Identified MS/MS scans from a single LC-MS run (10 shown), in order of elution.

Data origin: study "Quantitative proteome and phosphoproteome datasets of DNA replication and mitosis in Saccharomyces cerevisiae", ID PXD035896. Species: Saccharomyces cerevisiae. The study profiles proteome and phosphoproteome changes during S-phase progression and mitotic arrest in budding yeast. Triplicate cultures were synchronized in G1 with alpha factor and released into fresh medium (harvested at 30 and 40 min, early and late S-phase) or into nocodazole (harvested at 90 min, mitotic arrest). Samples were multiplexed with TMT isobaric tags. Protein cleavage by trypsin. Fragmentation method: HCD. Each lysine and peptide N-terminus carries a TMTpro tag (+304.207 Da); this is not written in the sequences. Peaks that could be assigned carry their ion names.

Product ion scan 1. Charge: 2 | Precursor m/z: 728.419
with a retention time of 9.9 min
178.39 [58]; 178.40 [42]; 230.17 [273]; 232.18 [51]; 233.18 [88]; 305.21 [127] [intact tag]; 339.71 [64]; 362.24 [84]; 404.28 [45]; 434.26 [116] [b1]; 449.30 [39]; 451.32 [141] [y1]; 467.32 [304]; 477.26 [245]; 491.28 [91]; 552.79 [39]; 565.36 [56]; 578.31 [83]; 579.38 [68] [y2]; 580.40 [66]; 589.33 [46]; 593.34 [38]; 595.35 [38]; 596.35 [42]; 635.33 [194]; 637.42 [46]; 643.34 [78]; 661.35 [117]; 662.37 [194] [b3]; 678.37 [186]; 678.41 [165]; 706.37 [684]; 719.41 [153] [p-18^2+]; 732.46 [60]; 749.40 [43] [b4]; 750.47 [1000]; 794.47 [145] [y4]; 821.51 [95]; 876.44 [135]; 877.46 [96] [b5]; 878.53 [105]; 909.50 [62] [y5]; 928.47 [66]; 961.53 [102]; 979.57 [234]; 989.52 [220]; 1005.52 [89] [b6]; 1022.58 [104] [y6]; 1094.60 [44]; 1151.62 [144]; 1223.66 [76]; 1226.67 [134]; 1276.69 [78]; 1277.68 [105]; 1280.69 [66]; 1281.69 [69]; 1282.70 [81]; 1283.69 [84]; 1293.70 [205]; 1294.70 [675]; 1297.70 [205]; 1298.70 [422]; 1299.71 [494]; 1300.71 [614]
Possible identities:
- ELDSQQK (fairly high, 90%)
Modified residues: only the fixed ones
Chemical formula: C50[13C]14H108N12[15N]4O21

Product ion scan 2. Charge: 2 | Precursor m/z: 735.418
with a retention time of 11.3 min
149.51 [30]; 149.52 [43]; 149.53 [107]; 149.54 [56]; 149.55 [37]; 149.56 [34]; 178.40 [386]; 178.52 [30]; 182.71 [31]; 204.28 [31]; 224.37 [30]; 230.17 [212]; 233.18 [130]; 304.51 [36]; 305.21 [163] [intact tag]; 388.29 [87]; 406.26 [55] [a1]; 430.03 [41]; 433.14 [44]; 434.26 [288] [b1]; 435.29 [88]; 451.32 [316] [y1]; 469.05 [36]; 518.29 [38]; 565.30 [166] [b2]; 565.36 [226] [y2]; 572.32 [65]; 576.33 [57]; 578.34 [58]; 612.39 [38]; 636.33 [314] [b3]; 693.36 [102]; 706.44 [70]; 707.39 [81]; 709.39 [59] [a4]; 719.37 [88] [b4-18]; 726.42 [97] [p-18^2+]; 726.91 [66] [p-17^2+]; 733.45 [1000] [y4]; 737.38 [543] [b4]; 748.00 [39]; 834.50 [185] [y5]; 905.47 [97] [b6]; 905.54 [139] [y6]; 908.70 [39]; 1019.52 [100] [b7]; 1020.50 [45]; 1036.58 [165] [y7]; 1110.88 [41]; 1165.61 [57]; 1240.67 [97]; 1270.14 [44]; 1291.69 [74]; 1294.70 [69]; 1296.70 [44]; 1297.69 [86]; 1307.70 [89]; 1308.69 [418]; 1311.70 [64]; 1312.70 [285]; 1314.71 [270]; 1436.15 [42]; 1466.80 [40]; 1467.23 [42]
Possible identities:
- EMATPANK (high, 99%)
Modified residues: only the fixed ones
Chemical formula: C51[13C]14H110N12[15N]4O19S

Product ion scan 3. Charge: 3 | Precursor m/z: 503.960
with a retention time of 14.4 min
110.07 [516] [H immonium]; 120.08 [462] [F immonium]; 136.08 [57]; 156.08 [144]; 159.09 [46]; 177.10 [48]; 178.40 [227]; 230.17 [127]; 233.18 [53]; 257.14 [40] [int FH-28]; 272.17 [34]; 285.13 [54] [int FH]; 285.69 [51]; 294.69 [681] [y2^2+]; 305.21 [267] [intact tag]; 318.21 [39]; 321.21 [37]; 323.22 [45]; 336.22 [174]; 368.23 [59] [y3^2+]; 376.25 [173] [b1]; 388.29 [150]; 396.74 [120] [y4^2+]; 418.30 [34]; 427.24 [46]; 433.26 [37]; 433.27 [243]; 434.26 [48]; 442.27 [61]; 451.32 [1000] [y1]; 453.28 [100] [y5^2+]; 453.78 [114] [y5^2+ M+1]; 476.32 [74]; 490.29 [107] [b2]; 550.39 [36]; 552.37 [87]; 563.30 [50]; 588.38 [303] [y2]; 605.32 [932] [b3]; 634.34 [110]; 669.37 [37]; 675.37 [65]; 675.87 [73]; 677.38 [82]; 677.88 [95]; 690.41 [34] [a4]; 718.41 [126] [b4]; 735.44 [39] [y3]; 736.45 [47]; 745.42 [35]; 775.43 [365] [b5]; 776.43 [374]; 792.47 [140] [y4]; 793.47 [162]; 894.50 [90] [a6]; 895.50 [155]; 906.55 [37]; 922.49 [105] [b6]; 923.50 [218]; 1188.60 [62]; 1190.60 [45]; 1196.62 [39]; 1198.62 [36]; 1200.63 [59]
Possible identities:
- ANDIGFHK (high, 99%)
Modified residues: only the fixed ones
Chemical formula: C56[13C]14H110N14[15N]4O18

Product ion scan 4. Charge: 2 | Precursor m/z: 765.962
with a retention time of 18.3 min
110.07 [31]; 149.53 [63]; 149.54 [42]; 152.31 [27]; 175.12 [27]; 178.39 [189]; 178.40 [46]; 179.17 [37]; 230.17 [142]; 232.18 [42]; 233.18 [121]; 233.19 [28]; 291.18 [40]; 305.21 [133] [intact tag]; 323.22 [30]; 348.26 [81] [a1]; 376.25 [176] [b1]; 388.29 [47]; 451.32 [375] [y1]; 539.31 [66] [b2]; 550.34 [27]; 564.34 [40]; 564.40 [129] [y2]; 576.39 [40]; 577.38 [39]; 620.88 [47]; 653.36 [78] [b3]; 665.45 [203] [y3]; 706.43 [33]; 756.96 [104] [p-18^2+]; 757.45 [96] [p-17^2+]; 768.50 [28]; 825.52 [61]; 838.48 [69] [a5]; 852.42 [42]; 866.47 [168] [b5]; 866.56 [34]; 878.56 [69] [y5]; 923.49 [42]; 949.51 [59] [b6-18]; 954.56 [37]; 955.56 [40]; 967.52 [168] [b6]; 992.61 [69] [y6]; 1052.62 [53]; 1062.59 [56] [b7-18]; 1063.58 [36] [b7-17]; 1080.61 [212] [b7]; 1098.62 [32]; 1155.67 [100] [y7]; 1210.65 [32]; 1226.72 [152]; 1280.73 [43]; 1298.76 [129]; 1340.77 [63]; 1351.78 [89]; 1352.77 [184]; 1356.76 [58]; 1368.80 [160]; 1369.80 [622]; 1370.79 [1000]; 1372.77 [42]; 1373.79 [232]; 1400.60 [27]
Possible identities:
- AYNNVTLK (high, 99%)
Modified residues: only the fixed ones
Chemical formula: C57[13C]14H117N13[15N]4O19

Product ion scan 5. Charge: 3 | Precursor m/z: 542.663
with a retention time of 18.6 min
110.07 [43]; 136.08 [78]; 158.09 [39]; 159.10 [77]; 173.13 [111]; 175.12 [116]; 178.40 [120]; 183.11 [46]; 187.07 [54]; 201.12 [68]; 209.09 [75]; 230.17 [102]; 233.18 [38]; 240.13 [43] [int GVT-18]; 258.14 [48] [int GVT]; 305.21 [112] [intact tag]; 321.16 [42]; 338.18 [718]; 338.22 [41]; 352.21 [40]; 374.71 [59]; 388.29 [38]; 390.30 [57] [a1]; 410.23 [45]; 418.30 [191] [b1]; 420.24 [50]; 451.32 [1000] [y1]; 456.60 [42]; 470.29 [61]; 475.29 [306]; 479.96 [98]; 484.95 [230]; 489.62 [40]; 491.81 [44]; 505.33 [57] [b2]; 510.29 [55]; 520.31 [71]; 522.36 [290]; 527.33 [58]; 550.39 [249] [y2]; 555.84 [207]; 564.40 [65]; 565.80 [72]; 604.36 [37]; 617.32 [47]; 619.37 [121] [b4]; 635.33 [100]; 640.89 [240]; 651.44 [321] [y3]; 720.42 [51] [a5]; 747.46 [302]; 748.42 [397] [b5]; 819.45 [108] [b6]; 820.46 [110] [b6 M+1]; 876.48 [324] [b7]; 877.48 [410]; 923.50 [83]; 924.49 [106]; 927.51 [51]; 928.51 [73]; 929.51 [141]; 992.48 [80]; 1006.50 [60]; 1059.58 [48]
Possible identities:
- ISGGEAGVTVK (high, 99%)
Modified residues: only the fixed ones
Chemical formula: C59[13C]14H126N14[15N]4O22

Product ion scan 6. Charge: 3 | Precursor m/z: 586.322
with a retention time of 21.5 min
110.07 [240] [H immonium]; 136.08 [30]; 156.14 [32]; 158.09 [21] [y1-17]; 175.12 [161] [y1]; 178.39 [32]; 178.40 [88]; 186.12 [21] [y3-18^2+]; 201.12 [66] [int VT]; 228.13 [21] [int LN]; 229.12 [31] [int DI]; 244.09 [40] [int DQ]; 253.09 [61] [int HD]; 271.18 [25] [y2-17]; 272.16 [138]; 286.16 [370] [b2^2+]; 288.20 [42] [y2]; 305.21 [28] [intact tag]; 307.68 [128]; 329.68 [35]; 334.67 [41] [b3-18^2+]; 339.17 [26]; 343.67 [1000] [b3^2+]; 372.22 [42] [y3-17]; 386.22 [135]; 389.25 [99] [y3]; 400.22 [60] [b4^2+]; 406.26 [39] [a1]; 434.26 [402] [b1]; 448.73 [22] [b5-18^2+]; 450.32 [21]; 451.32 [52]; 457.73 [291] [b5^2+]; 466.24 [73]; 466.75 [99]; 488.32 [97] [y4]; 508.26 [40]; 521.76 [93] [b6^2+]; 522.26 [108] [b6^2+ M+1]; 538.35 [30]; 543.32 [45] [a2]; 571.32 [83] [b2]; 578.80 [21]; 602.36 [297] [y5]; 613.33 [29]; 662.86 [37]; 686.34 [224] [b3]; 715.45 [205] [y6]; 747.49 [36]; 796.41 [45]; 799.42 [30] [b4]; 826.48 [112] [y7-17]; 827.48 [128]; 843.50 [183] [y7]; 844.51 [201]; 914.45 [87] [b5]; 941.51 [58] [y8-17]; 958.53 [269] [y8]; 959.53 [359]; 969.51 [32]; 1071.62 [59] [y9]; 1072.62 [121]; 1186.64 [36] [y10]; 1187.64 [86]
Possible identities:
- EHDIDQLNVTLR (high, 99%)
Modified residues: only the fixed ones
Chemical formula: C69[13C]7H126N20[15N]2O25

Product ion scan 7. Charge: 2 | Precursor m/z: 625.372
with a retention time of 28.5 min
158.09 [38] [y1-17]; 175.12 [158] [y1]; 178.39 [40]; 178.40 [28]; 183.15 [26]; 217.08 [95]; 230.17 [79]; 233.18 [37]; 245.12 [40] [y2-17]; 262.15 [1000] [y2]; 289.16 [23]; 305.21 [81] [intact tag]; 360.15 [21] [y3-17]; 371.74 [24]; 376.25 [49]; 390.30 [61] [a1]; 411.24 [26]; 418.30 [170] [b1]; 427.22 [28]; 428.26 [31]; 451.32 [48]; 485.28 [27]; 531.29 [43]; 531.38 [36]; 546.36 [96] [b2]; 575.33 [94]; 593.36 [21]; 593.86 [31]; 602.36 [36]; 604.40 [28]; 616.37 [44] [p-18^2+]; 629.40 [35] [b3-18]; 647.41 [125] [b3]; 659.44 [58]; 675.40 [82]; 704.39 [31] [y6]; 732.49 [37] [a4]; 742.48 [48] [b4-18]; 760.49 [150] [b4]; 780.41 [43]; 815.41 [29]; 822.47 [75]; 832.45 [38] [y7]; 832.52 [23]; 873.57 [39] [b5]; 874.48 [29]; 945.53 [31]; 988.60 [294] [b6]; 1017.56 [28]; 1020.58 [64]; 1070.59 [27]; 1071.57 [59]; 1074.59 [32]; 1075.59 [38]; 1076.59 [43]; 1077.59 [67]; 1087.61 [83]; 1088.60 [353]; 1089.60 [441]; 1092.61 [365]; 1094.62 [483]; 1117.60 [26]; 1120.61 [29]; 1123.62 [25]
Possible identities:
- LQTIIDSR (fairly high, 90%)
Modified residues: only the fixed ones
Chemical formula: C48[13C]7H97N13[15N]2O17

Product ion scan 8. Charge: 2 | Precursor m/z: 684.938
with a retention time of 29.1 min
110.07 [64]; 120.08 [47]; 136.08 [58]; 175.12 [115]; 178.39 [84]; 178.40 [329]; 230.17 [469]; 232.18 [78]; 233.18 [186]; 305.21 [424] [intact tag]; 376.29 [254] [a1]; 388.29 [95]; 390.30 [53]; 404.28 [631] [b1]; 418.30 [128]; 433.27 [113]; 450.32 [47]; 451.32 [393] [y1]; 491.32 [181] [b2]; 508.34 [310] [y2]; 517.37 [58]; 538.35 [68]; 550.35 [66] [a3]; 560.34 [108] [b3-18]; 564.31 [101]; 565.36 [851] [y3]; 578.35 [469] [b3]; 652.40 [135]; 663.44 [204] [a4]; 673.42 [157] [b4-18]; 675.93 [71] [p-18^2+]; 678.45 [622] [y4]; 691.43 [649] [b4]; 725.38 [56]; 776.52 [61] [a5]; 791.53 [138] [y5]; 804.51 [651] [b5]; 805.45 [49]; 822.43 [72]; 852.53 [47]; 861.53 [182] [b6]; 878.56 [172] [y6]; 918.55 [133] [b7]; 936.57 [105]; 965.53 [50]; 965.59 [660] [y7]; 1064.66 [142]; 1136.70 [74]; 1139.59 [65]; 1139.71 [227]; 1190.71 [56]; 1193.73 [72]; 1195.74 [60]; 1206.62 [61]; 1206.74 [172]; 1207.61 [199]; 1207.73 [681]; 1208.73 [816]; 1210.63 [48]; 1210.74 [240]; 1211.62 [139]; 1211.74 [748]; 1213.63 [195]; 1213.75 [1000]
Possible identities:
- VSSIIGGK (high, 99%)
Modified residues: only the fixed ones
Chemical formula: C49[13C]14H111N11[15N]4O17

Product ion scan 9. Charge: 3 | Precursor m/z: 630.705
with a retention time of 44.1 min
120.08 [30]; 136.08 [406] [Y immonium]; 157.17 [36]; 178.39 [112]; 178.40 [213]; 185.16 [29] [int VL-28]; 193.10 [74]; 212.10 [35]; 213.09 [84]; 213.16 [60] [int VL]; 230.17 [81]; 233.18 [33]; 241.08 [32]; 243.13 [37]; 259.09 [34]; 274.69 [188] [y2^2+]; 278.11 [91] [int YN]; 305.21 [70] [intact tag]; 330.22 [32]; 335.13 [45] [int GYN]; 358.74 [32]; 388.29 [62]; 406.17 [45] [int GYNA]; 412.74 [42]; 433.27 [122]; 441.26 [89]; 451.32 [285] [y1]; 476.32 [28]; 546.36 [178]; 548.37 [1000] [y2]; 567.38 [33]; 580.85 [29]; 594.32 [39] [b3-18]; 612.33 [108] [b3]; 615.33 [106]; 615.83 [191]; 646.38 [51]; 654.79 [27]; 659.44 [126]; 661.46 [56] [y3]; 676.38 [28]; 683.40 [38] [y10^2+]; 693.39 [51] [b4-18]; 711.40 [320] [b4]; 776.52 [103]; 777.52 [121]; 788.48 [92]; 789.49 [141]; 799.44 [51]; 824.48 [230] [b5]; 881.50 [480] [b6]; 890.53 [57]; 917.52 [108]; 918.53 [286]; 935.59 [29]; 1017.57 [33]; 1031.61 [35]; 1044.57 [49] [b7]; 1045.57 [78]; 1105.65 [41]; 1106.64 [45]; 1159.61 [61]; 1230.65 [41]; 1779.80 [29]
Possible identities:
- YGSVLGYNALPK (high, 99%)
Modified residues: only the fixed ones
Chemical formula: C76[13C]14H142N16[15N]4O23

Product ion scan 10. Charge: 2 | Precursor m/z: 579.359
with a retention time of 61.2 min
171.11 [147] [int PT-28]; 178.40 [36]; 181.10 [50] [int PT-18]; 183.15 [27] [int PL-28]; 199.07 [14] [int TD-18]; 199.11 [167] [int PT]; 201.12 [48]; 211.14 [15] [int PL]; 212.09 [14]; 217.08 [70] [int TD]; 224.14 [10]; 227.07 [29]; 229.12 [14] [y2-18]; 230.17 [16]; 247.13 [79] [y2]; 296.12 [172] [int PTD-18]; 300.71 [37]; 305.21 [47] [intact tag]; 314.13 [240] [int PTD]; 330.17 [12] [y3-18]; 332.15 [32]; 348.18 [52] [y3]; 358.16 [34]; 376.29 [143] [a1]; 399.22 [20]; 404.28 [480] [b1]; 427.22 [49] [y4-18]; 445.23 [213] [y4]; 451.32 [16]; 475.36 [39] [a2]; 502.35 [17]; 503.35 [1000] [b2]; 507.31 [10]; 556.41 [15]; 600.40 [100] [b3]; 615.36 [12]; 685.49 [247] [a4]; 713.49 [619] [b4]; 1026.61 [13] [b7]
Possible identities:
- VVPLPTDI (high, 99%)
Modified residues: only the fixed ones
Chemical formula: C48[13C]7H93N9[15N]2O15